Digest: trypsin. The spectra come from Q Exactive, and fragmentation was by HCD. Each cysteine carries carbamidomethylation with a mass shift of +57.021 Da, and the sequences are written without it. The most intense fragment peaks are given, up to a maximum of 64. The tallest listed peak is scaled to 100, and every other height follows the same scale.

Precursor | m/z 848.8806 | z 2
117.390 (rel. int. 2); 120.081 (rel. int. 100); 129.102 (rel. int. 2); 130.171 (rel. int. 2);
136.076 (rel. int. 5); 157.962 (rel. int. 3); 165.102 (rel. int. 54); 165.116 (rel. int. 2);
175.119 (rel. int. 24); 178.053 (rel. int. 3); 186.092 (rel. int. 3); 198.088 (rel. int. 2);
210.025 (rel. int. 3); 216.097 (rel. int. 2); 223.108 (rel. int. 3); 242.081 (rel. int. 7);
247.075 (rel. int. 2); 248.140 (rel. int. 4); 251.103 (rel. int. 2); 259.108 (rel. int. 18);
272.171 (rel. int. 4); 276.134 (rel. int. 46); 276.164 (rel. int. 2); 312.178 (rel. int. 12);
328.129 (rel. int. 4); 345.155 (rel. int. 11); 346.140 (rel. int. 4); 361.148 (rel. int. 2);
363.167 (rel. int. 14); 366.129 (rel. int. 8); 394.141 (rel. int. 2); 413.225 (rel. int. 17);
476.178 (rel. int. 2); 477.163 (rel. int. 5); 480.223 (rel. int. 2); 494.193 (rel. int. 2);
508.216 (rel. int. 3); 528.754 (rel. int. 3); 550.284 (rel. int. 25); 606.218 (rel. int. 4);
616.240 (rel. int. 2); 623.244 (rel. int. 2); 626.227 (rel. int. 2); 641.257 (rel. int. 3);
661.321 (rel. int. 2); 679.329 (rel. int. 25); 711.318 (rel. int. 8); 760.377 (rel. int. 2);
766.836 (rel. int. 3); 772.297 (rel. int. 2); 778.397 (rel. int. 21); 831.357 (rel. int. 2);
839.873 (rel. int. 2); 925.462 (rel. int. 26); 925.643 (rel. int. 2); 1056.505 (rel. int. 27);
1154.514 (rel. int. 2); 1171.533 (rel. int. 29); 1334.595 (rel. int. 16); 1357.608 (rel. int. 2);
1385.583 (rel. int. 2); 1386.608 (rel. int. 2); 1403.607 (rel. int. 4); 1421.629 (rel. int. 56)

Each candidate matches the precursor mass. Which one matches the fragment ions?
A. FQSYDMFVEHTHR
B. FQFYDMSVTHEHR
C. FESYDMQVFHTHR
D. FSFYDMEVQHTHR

Candidate A: FQSYDMFVEHTHR. Matched b and y ions stand at 18 for A, 8 for B, 5 for C and 5 for D.

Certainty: near certain
Fragment matches: 120.081 immonium F | 1421.629 y11 | 276.134 b2 | 1171.533 y9 | 1056.505 y8 | 925.462 y7 | 550.284 y4 | 679.329 y5 | 175.119 y1 | 778.397 y6 | 259.108 b2-NH3 | 413.225 y3 | 1334.595 y10 | 363.167 b3 | 312.178 y2 | 345.155 b3-H2O | 366.129 internal SYD | 711.318 y11^2 | 136.076 immonium Y | 1403.607 y11-H2O | 346.140 b3-NH3 | 248.140 a2 | 641.257 b5 | 223.108 internal SY-CO | 766.836 y12-NH3^2 | 528.754 y8^2 | 508.216 b4-H2O | 251.103 internal SY | 661.321 y5-H2O | 198.088 internal QS-H2O | 216.097 internal QS | 772.297 b6 | 623.244 b5-H2O | 394.141 internal DMF | 1154.514 y9-NH3 | 247.075 internal DM | 1385.583 b11 | 839.873 precursor-H2O^2